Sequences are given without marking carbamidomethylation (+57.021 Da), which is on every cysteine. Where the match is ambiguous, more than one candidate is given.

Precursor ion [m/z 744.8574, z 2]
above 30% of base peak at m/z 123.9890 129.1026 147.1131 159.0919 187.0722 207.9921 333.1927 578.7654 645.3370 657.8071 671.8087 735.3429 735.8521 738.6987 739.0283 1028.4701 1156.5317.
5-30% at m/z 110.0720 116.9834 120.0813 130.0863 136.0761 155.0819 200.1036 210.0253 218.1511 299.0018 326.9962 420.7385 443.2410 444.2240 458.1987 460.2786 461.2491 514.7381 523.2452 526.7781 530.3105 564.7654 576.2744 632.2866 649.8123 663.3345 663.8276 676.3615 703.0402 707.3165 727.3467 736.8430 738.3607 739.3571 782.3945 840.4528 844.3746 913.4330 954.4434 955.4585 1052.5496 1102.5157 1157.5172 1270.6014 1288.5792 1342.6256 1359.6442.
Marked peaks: immonium H 110.0720; y1-18 129.1026; y1-17 130.0863; immonium Y 136.0761; y1 147.1131; immonium W 159.0919; y2 333.1927; y3-18 443.2410; y3-17 444.2240; y3 461.2491; b8^2 514.7381; b4 530.3105; y4 576.2744; b9^2 578.7654; b5 645.3370; y10^2 663.3345; b10^2 671.8087; y5 707.3165; p-18^2 735.8521; b6 782.3945; y6 844.3746; b7 913.4330; b8 1028.4701; b9 1156.5317; b10 1342.6256
Assignment: YPIRDHMDQWK (prob. 0.99)
Mods: none
Formula: C67H97N19O18S
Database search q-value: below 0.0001
From protein: Sterol 26-hydroxylase, mitochondrial (Cyp27a1, Q9DBG1)
Taxon: Mus musculus
Order taken from the database: P2-R4

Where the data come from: The sample comes from Mus musculus. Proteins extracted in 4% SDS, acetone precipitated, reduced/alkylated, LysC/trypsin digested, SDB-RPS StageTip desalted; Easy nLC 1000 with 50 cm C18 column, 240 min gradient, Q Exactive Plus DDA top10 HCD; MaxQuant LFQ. Sample conditions: material: primary hepatocytes; genotype: liver-specific Cluh knockout. Digestion protease: trypsin. Fragmentation was done with HCD.